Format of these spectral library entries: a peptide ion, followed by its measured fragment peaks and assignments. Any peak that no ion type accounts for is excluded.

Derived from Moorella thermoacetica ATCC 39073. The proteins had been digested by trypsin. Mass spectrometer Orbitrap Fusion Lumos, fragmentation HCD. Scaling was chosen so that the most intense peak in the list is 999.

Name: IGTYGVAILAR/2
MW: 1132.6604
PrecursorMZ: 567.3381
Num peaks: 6
136.076 999 Y immonium
175.119 152 y1
543.363 187 y5
642.431 90 y6
699.452 401 y7
862.515 177 y8
Confidence in the match: high, 99%

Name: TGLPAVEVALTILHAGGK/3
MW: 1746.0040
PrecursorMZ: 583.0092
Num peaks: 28
141.103 315 PA-CO internal
159.077 417 b2
169.097 656 PA internal
201.123 155 VE-CO internal
229.117 218 VE internal
261.157 140 y3
268.166 443 GLP internal
272.160 242 b3
300.156 162 AVE internal
332.193 300 y4
369.214 134 b4
397.209 692 PAVE internal
469.251 701 y5
492.625 600 y15^3
496.279 376 PAVEV internal
539.323 128 b6
567.315 452 PAVEVA internal
654.390 251 y13^2
689.905 153 y14^2
695.424 434 y7
738.435 837 y15^2
763.437 225 b16-H2O^2
796.469 895 y8
909.552 651 y9
980.591 999 y10
1079.658 444 y11
1208.703 462 y12
1307.771 195 y13
Confidence in the match: high, 99%

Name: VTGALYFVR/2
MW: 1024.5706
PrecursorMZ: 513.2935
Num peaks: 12
120.081 446 F immonium
136.076 525 Y immonium
173.129 253 a2
175.119 169 y1
201.123 151 b2
240.134 95 b3-H2O
421.253 95 y3
584.320 331 y4
697.405 265 y5
768.440 112 y6
825.463 999 y7
926.509 443 y8
Confidence in the match: high, 99%